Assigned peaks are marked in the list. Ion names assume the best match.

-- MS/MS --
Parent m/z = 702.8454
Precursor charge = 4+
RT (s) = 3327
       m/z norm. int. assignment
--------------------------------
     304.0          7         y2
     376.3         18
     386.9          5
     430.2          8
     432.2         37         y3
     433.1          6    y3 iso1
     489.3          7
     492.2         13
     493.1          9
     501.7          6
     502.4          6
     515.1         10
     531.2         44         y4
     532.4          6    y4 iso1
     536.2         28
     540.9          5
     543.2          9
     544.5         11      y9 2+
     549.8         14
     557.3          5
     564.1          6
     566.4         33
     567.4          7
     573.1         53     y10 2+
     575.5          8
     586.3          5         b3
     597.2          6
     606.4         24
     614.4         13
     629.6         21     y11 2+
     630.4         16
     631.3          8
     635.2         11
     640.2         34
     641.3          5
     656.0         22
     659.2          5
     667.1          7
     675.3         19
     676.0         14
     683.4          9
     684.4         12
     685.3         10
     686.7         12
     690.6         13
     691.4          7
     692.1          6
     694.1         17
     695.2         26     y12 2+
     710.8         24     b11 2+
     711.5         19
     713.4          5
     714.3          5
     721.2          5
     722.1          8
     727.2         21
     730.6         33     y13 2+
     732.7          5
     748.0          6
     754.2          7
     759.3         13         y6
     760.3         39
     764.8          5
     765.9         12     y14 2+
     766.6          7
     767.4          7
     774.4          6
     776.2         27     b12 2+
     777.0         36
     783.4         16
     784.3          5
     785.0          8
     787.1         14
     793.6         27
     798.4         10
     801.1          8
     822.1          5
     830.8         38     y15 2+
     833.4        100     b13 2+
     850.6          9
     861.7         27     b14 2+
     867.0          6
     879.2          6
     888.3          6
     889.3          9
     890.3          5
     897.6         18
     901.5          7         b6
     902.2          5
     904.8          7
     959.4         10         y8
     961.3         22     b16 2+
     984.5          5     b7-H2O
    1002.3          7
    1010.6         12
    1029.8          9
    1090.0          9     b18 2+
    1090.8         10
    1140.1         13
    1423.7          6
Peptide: [TMT6plex]-NLEGEETFEAAMLGQAEEVVQER
Conf.: 99%
Other contenders: none
Modified residues: a TMT 6/10/11-plex tag on the N-terminus; Elemental formula: C116[13C]4H191N30[15N]O44S; Monoisotopic mass: 2807.3486 Da; Backbone bonds with an ion: 16 of 22; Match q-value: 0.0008; Organism: Homo sapiens; Termini: one end was not made by the enzyme

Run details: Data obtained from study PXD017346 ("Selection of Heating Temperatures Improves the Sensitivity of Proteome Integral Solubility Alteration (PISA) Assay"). Species sampled: Homo sapiens. Experimental condition: material: cell line lysate. Peptides were produced with trypsin as the protease. Setup: Orbitrap Fusion, CID. Fragment tolerance: 0.5 m/z.